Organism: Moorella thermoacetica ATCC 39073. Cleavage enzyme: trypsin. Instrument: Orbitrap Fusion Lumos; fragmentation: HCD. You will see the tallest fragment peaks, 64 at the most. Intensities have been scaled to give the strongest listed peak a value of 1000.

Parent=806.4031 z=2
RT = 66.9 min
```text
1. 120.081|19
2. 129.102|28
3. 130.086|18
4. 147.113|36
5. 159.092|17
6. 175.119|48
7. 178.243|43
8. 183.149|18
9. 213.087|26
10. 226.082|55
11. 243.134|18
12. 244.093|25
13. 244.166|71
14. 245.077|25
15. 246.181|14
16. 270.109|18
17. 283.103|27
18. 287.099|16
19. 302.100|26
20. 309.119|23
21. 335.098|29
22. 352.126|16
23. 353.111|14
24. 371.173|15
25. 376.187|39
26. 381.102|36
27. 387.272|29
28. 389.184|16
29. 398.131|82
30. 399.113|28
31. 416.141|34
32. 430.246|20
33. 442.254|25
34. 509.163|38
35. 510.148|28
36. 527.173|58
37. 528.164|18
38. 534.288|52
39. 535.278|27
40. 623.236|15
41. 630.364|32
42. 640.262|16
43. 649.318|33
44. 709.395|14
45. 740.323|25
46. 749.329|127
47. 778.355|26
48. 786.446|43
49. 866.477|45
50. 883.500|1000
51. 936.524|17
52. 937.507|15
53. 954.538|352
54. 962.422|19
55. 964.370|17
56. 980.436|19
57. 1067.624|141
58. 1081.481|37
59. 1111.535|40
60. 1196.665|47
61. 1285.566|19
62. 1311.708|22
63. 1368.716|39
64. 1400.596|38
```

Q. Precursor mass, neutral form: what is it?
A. The m/z less the proton mass (1.00728), all multiplied by 2, is 1610.792 Da.

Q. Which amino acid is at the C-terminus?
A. The residue is arginine (R).

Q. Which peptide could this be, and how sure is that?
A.
1. ENGDELAPGVNELVR [99%]

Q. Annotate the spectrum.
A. y1 at 175.119, b2-H2O at 226.082, int EL at 243.134, b2 at 244.093, int DE at 245.077, b3-H2O at 283.103, int NGD at 287.099, int GDE at 302.100, y3 at 387.272, b4-H2O at 398.131, b4-NH3 at 399.113, b4 at 416.141, y8(2+) at 442.254, b5-H2O at 527.173, y5 at 630.364, b6-H2O at 640.262, y7 at 786.446, y8-NH3 at 866.477, y8 at 883.500, y9-H2O at 936.524, y9-NH3 at 937.507, y9 at 954.538, y10 at 1067.624, y11 at 1196.665, y13 at 1368.716